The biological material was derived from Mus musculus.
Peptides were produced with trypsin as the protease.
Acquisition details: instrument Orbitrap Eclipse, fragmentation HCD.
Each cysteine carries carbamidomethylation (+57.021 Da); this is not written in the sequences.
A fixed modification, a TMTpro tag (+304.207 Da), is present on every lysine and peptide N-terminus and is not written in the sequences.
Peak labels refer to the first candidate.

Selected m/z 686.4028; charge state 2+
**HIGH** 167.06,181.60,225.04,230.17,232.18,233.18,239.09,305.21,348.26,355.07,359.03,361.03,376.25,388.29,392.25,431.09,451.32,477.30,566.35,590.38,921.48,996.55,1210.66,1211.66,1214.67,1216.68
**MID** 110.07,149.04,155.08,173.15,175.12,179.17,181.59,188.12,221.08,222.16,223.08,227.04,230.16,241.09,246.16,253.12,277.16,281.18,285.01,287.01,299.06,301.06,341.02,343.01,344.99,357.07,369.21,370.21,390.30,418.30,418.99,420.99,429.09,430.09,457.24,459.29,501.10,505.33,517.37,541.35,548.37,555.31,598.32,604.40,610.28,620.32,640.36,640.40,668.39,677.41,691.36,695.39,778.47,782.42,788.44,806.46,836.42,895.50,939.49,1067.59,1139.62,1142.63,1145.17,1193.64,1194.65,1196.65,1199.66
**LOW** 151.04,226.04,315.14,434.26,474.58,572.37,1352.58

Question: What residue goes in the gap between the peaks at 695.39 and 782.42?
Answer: The residue mass of serine (S) is 87.03, which matches the gap of 87.03.

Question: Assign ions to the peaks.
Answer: 451.32 = y1, 566.35 = y2, 695.39 = y3, 782.42 = y4, 895.50 = y5, 996.55 = y6, 376.25 = b1, 477.30 = b2, 590.38 = b3, 677.41 = b4, 806.46 = b5, 921.48 = b6, 459.29 = b2-H2O, 572.37 = b3-H2O, 788.44 = b5-H2O, 348.26 = a1, 778.47 = a5, 305.21 = intact tag

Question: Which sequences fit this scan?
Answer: ATLSEDK - 99%

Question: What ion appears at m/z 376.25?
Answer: The m/z 376.25 peak is b1, meaning the first residue (A), charge 1+.

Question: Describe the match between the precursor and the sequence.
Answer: The error is +0.6 ppm relative to the theoretical m/z of 686.4024.

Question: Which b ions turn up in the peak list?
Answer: b1, b2, b3, b4, b5 and b6.